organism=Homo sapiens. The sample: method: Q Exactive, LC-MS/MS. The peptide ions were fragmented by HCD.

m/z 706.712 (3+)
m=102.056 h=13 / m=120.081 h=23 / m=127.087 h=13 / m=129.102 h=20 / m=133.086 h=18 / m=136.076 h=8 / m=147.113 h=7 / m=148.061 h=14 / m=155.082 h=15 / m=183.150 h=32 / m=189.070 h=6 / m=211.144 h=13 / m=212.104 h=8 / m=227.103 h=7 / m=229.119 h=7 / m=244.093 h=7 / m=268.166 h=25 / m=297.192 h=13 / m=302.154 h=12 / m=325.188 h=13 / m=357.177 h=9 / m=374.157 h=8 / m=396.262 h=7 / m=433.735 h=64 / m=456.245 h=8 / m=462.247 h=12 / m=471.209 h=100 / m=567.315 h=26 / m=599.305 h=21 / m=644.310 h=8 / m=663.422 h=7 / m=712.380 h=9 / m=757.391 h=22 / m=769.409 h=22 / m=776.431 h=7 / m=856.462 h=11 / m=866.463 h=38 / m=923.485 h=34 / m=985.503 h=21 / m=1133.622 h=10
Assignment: MGLVDQLVEPLGPGLKPPEE [0.99]
Chemical formula: C95H156N22O30S
Intensity explained: 85%
Cleavages seen: 13 of 19
Source protein: Trifunctional enzyme subunit alpha, mitochondrial (HADHA, P40939)
Location: 215-234
Taxon: Homo sapiens
Observed mass: 2117.114 Da
Stretches of unproven order: M1-G2, V4-Q6, P10-L11, G14-L15, P18-E19
Fragment matches: 148.061 (y1 +E), 374.157 (y3 +PE), 471.209 (y4 +P), 599.305 (y5 +K), 769.409 (y7 +GL), 866.463 (y8 +P), 433.735 (y8^2), 923.485 (y9 +G), 462.247 (y9^2), 1133.622 (y11 +PL), 567.315 (y11^2), 189.070 (b2 +MG), 302.154 (b3 +L), 644.310 (b6 +VDQ), 757.391 (b7 +L), 856.462 (b8 +V), 985.503 (b9 +E), 127.087 (internal-GP-CO), 155.082 (internal-GP), 183.150 (internal-PL-CO), 211.144 (internal-PL), 212.104 (internal-GPG), 227.103 (internal-EP), 229.119 (internal-VE), 244.093 (internal-DQ), 268.166 (internal-PLG), 325.188 (internal-LGPG), 357.177 (internal-DQL), 396.262 (internal-PGLK), 456.245 (internal-LVDQ), 102.056 (immonium E)